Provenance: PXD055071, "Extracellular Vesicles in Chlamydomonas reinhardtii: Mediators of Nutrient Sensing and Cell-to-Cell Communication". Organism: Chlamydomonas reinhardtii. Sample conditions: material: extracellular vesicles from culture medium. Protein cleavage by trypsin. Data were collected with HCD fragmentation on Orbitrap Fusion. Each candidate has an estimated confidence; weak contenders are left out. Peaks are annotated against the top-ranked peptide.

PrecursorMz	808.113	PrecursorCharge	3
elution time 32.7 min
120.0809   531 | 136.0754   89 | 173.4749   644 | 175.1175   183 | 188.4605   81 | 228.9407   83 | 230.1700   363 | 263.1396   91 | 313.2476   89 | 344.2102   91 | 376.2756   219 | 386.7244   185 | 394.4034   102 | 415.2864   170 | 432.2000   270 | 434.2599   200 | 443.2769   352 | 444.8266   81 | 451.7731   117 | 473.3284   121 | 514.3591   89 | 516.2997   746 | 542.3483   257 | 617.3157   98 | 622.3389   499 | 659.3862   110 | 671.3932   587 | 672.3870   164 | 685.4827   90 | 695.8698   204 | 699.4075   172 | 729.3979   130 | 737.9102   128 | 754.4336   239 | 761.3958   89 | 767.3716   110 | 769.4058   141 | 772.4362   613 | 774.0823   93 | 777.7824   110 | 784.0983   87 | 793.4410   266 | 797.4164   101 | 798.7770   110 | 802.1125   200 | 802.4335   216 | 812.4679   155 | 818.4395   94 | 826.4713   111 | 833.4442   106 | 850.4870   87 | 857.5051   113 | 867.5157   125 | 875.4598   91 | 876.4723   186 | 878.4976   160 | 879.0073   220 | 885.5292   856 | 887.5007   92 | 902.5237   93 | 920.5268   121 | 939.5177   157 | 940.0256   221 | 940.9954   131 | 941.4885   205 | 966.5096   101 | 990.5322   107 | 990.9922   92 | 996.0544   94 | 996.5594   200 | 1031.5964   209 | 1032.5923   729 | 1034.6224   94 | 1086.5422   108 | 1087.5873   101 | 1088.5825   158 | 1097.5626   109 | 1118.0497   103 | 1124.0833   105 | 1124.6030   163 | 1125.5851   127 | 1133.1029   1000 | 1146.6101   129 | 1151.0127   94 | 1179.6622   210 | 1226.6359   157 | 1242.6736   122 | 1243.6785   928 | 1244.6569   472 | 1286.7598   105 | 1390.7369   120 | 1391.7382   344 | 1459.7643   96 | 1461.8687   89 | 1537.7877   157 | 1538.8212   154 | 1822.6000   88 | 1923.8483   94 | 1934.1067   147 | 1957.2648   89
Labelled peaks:
120.08 → imm F
175.12 → y1
230.17 → whole tag
344.21 → b2
415.29 → a3
432.20 → y3
443.28 → b3
451.77 → y5++
516.30 → y6++
542.35 → b4
622.34 → y8++
671.39 → b5
695.87 → y9++
754.43 → b6-H2O
769.41 → y10++
772.44 → b6
802.11 → parent-H2O+++
802.43 → parent-NH3+++
812.47 → PDEK(tmt)L internal
867.52 → b7-H2O
876.47 → y12++
885.53 → b7
939.52 → b13++
940.03 → b13++ isotope
941.00 → y13++
990.53 → y14++
996.05 → b14++
996.56 → b14++ isotope
1031.60 → y6
1032.59 → b8
1124.60 → b16++
1146.61 → y7
1179.66 → b9
1226.64 → y8-NH3
1243.68 → y8
1390.74 → y9
1391.74 → b11
1537.79 → y10
Interpretation: (tmt)-GGVVETLFFPDEK(tmt)LPC(cam)R
Chance of being right: 99%
Molecular formula: C105[13C]8H178N24[15N]2O30S
Calculated monoisotopic mass: 2421.3132 Da
Matched intensity: 55%
Cleavages seen: 14 of 16
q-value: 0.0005
Protein's organism: Chlamydomonas reinhardtii
Measured neutral mass: 2421.317 Da
Stretches of unproven order: G1-G2, P15-C16